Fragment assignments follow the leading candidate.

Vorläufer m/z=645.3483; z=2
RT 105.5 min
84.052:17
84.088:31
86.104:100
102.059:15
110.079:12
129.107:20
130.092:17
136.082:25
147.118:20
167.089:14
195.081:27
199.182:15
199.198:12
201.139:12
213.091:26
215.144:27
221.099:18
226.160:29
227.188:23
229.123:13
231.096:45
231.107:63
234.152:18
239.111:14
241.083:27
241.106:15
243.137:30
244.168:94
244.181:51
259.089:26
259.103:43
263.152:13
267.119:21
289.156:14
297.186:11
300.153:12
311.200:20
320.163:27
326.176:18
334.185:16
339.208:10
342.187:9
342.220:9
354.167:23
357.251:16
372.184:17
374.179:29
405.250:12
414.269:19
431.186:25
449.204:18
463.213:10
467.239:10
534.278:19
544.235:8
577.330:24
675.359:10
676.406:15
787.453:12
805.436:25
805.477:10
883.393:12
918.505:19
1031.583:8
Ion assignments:
147.118: y1
244.168: y2
357.251: y3
414.269: y4
577.330: y5
676.406: y6
805.436: y7
918.505: y8
1031.583: y9
259.089: b2
372.184: b3
787.453: y7-H2O
241.083: b2-H2O
354.167: b3-H2O
467.239: b4-H2O
102.059: a1
231.096: a2
320.163: int(VYG)
449.204: int(EVYG)
Ranked matches: {"EEILEVYGLPK": 0.99}
Chemical formula: C60H96N12O19 | Error: -7.3 ppm | Bonds covered: 9 of 10 | Observed mass: 1288.682 Da | Order not fixed by the main ion series: none

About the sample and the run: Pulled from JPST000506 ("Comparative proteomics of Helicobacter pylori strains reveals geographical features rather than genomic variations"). The sample: organism: Helicobacter pylori. Proteins were proteolysed with trypsin.